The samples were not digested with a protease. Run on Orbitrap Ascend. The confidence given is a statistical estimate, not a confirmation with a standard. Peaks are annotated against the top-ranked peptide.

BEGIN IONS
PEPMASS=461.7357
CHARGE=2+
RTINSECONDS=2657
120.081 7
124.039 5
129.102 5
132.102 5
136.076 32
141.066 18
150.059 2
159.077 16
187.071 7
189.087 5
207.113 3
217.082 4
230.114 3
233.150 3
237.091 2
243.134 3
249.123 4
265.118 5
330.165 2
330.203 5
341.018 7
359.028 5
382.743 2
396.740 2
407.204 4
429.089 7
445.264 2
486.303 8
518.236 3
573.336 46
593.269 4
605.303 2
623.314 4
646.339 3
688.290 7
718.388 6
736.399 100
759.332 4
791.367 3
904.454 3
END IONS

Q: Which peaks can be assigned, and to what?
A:
* 736.399 = y6
* 573.336 = y5
* 136.076 = immonium Y
* 159.077 = a2
* 486.303 = y4
* 187.071 = b2
* 718.388 = y6-H2O
* 330.203 = y3
* 132.102 = y1
* 407.204 = internal YSR
* 593.269 = b5
* 791.367 = b7
* 233.150 = y2

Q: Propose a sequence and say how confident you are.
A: GEYSRPTL (prob. 99%)

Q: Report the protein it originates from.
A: B-cell lymphoma 6 protein (BCL6, P41182), residues 240 to 247.

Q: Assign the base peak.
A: The peak at m/z 736.399 is y6: the last 6 residues (YSRPTL), charge 1+.

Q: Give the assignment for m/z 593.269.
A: The peak at m/z 593.269 is assigned to b5, which represents the first 5 residues (GEYSR), charge 1+.

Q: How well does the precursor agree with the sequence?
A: The error is +1.4 ppm, given a calculated m/z of 461.7351.